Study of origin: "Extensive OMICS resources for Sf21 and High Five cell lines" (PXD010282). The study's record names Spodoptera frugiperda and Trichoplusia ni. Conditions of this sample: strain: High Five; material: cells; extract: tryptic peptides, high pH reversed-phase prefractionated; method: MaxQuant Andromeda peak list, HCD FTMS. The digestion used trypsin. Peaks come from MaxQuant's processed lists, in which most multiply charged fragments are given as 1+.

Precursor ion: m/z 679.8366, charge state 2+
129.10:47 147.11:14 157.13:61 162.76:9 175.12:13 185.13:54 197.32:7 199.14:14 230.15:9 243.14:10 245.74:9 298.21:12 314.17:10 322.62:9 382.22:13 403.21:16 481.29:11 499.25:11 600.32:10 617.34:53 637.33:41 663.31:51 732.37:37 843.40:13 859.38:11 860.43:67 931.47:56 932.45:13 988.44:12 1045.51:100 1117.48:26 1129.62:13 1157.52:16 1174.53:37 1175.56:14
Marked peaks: y1 +R 175.12, y3 +NN 403.21, y5 +TL 617.34, y6 +D 732.37, y7 +Q 860.43, y8 +A 931.47, y9 +N 1045.51, y10 +E 1174.53, b2 +AL 185.13, b3 +E 314.17, b5 +NA 499.25, b8 +QDT 843.40, y5-NH3 600.32, y10-NH3 1157.52, a2 157.13, int. LE 243.14
Likeliest peptide: ALENAQDTLNNR (0.99)
Precursor mass error: +0.0 ppm
Explained intensity: 62%
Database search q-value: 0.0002